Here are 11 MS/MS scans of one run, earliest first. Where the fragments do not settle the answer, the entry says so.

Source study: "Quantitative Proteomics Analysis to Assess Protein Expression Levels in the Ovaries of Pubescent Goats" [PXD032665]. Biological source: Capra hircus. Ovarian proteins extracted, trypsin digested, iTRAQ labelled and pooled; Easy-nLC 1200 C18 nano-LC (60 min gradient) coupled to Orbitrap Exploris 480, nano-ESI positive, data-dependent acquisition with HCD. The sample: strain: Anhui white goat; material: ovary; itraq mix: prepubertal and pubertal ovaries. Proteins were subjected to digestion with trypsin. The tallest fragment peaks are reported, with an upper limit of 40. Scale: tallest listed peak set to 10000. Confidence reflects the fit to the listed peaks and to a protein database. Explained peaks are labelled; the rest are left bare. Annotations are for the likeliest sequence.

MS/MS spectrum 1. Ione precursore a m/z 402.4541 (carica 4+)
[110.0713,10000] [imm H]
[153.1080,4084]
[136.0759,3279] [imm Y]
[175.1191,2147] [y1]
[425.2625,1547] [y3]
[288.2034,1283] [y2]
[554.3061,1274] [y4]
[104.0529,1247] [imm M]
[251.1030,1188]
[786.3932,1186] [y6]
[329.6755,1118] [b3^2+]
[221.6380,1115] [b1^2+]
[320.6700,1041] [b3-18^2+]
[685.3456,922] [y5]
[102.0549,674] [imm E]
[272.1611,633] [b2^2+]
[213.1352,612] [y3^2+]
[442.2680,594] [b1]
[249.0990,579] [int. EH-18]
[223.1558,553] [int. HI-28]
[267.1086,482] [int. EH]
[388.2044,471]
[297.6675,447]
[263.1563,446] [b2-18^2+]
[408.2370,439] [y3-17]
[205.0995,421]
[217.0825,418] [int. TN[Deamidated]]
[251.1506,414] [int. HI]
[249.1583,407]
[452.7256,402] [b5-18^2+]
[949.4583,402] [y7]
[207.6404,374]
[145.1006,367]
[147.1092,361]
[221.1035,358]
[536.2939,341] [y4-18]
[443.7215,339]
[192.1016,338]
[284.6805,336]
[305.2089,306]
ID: [iTRAQ8plex]-HTN[Deamidated]YTMEHIR
How sure: 0.95
Formula: C62[13C]7H107N20[15N]O21S; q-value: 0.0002

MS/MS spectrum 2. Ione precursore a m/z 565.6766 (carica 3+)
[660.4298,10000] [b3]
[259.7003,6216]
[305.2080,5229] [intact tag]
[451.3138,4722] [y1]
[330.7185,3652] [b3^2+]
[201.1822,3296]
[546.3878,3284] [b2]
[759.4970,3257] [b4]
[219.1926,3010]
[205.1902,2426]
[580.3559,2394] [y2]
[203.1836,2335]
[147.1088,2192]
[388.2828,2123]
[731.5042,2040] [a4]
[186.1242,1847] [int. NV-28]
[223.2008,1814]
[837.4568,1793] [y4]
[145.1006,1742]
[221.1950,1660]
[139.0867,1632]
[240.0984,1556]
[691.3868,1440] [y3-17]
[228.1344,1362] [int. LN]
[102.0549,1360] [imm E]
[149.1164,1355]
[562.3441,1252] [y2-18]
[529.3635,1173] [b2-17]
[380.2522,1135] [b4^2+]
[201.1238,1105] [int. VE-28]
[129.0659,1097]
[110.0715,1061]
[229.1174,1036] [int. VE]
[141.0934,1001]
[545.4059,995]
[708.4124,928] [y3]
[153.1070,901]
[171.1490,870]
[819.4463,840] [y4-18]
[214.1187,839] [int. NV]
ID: K[iTRAQ8plex]LNVVEQEK[iTRAQ8plex]
How sure: 0.80
Close rivals: [iTRAQ8plex]-KLNVVEQEK[iTRAQ8plex] [0.20]
The doubt is over which residue is modified.

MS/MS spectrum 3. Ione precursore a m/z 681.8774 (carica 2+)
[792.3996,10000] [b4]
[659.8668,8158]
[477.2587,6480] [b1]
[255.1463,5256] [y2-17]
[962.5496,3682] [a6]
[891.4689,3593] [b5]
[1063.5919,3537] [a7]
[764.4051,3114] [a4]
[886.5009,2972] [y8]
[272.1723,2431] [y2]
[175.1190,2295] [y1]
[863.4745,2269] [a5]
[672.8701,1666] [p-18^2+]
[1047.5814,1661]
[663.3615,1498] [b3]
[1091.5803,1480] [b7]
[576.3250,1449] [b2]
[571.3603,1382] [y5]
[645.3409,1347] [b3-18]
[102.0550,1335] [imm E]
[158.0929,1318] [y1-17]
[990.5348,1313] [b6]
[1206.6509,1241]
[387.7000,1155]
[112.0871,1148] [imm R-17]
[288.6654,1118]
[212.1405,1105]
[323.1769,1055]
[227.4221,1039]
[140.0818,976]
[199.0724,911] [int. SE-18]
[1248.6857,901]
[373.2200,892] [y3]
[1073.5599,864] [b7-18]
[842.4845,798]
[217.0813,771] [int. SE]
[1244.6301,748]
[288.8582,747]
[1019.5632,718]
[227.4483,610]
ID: [iTRAQ8plex]-D[Carbamidomethyl]VSEVVTPR
How sure: 0.90
Formula: C51[13C]7H99N16[15N]O20; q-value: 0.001

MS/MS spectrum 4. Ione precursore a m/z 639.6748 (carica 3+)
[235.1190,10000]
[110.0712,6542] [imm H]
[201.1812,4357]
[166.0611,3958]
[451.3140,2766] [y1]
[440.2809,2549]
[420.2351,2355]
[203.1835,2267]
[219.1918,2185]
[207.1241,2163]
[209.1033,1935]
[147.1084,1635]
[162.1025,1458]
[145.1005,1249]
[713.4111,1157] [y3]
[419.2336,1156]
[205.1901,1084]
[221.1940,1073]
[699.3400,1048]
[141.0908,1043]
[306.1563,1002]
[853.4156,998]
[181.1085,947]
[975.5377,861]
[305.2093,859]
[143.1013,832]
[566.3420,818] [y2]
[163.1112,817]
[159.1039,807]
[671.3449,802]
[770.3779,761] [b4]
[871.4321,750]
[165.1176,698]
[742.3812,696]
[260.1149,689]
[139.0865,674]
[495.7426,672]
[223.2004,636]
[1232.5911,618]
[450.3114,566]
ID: [iTRAQ8plex]-PHAC[Carbamidomethyl]YATVFDK[iTRAQ8plex]
How sure: 0.55
Close rivals: none of these [0.45]

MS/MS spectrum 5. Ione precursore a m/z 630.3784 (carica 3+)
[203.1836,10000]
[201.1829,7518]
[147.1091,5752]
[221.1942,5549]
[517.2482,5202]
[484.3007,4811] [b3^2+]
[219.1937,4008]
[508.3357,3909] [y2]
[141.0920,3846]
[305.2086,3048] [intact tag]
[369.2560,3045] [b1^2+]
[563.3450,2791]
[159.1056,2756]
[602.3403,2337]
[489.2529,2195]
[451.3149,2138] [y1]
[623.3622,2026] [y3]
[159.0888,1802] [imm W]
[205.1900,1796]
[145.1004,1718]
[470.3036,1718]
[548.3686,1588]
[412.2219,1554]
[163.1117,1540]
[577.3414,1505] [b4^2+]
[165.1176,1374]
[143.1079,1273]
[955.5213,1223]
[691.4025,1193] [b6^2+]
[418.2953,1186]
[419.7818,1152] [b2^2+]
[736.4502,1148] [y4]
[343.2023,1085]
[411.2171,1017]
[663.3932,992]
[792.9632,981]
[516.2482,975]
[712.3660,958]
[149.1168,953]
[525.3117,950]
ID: [iTRAQ8plex]-K[iTRAQ8plex]TEWLDGK[iTRAQ8plex]
How sure: 0.99
Formula: C65[13C]21H141N20[15N]3O23; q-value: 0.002; Cleavage: one end was not made by the enzyme

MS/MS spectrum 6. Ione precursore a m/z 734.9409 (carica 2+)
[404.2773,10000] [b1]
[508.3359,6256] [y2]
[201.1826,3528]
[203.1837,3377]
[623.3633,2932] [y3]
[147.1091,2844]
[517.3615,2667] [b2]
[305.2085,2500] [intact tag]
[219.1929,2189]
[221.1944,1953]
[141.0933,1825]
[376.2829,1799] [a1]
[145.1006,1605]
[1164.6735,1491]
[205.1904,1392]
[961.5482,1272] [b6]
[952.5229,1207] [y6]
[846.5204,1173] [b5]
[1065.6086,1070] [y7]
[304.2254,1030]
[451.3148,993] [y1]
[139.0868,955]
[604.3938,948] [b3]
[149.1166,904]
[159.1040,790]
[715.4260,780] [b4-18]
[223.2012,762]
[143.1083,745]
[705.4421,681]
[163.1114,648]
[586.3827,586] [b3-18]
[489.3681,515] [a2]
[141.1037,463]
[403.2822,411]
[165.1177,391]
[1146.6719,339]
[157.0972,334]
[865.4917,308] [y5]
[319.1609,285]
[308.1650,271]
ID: [iTRAQ8plex]-VISELN[Deamidated]GK[iTRAQ8plex]
How sure: 0.99
Formula: C51[13C]14H113N15[15N]2O20; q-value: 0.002

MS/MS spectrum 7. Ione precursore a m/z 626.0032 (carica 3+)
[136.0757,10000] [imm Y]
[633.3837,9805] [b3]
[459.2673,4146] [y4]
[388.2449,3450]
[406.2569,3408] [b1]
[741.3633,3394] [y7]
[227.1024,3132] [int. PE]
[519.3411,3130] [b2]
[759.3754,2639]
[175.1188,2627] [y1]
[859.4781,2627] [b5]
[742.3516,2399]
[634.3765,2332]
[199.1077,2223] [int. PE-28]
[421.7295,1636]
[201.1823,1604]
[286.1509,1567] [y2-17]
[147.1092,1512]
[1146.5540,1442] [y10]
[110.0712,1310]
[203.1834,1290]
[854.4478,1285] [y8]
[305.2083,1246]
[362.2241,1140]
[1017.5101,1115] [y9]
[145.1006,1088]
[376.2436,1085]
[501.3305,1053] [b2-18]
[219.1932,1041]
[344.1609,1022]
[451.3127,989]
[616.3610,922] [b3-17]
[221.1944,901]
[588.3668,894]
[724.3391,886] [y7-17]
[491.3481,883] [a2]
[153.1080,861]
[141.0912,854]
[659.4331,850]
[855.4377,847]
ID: [iTRAQ8plex]-TLNPEYLGQD[Dehydrated]GVQR
How sure: 0.85
Close rivals: none of these [0.15]
Formula: C75[13C]7H130N23[15N]O26; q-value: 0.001

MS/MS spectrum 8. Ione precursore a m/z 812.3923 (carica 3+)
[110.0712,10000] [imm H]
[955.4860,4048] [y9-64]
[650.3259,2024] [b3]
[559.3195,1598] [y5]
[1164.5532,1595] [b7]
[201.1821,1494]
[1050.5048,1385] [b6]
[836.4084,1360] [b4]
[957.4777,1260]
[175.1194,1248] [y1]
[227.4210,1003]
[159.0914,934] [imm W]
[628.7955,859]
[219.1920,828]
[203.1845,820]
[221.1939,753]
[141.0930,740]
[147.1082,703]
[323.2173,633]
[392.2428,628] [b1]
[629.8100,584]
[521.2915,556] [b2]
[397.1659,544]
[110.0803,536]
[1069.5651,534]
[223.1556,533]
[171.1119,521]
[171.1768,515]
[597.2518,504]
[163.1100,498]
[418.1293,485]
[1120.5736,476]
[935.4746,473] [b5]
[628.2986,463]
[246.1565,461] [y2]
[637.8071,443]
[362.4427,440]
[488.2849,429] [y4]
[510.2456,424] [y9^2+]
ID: [iTRAQ8plex]-SEEWVDNHLPM[Oxidation]TDAELAR isolated at M+2
How sure: 0.90
Close rivals: [iTRAQ8plex]-SEEWVDNHLP[Oxidation]MTDAELAR isolated at M+2 [0.10]
The doubt is over which residue is modified.
Formula: C97[13C]7H161N28[15N]O36S; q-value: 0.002

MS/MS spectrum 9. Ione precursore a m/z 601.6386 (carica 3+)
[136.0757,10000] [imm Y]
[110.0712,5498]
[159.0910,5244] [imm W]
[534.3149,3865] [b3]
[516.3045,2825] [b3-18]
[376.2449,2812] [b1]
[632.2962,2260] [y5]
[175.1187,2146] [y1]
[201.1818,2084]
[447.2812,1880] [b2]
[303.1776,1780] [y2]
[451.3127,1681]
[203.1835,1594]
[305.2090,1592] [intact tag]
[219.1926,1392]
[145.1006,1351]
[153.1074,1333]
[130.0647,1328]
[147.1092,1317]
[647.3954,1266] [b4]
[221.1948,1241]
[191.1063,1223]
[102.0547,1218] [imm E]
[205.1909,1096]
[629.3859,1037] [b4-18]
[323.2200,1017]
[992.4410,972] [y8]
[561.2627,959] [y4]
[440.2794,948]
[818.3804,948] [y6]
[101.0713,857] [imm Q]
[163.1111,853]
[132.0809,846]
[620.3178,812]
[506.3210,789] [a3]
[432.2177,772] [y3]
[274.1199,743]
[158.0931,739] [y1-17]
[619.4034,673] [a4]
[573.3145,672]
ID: [iTRAQ8plex]-AASIYSSWAEEQR isolated at M+1
How sure: 0.99
Formula: C72[13C]7H120N21[15N]O26; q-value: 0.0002

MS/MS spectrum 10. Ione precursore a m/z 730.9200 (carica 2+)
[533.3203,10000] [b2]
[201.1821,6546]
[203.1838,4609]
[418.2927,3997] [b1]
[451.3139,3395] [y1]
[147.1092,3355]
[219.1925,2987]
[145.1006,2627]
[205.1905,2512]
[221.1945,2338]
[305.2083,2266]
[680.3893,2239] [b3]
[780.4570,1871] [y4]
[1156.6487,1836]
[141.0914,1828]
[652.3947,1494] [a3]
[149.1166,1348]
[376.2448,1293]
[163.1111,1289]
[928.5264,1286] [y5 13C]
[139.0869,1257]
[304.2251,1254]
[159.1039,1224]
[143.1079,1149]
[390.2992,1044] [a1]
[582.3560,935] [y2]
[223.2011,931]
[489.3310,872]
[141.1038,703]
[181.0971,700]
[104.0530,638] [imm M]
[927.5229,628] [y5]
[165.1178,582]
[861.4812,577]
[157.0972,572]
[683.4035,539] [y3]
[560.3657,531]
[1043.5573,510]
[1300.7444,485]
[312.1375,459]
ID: [iTRAQ8plex]-LDFPTMK[iTRAQ8plex] isolated at M+1
How sure: 0.99
Formula: C53[13C]14H110N14[15N]2O17S; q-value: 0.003

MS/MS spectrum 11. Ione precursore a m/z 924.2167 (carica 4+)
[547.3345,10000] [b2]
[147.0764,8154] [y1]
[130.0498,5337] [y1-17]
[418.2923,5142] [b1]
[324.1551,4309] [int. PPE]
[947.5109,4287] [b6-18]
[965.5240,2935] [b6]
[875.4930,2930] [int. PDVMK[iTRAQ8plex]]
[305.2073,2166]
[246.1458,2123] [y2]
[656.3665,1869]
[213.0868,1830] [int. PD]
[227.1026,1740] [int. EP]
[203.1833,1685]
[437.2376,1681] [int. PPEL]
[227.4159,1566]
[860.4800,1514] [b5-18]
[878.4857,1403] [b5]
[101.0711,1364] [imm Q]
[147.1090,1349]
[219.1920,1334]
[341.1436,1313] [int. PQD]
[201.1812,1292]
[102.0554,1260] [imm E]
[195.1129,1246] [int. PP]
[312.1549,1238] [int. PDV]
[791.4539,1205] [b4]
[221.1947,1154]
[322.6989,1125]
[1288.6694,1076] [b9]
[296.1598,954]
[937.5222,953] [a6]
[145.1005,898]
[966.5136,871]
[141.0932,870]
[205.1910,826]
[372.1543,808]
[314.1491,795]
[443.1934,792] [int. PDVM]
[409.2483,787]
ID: [iTRAQ8plex]-IEPFSSPPELPDVMK[iTRAQ8plex]PQDSGSSANEQAVQ isolated at M+1
How sure: 0.75
Close rivals: [iTRAQ8plex]-IEPFSSPPELPDVMK[iTRAQ8plex]PQDSGSSAN[Deamidated]EQAVQ [0.10]; none of these [0.15]
Deamidation and a 13C precursor both add about 1 Da.